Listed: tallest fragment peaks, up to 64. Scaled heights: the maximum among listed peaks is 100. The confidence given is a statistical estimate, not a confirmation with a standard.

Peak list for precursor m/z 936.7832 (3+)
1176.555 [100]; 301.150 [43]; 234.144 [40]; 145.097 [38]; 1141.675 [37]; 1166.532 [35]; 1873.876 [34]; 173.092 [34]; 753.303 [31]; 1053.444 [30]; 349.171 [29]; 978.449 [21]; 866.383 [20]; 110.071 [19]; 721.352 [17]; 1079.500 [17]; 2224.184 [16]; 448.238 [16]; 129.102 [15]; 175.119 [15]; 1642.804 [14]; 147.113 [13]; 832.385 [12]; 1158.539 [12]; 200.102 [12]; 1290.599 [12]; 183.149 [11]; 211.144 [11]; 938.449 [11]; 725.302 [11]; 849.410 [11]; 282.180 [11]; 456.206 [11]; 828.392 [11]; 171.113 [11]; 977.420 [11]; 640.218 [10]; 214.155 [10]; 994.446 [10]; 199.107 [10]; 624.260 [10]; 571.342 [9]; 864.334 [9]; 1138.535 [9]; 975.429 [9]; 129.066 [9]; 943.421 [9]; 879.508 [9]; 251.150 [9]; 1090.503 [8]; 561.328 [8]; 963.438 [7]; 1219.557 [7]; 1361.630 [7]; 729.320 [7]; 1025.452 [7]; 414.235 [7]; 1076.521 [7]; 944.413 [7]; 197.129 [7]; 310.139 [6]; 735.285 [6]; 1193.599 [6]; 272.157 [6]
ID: TAQIEDEEHLPLAANPTEQC(cam)LVDSK (0.99)
Molecular formula: C118H190N32O45S
Calculated mass: 2807.3284 Da
Precursor mass error: -0.2 ppm
Intensity explained: 65%
Bond coverage: 17 of 24
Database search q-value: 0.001
Organism: Spodoptera frugiperda
Observed mass: 2807.328 Da
Residues whose order the peaks leave open: T1-A2, E5-H9, P11-A13
Assigned peaks:
  110.071 imm(H)
  129.102 y1-H2O
  145.097 a2
  147.113 y1
  171.113 internal PT-CO
  173.092 b2
  183.149 internal LP-CO
  199.107 internal PT
  200.102 internal AQ
  211.144 internal LP
  234.144 y2
  251.150 internal HL
  272.157 y5-H2O^2+
  282.180 internal PLA
  301.150 b3
  349.171 y3
  414.235 b4
  448.238 y4
  456.206 internal PTEQ
  561.328 y5
  721.352 y6
  729.320 internal PTEQC(cam)L
  832.385 y7-NH3
  849.410 y7
  978.449 y8
  1025.452 a9
  1053.444 b9
  1079.500 y9
  1138.535 a10
  1158.539 y10-H2O
  1166.532 b10
  1176.555 y10
  1290.599 y11
  1361.630 y12
  1642.804 y15

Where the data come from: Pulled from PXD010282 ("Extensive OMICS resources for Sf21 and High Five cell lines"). The study's record names Spodoptera frugiperda and Trichoplusia ni. The enzyme used for digestion was trypsin. Fragment m/z values are singly charged equivalents where a charge could be assigned, and as recorded otherwise.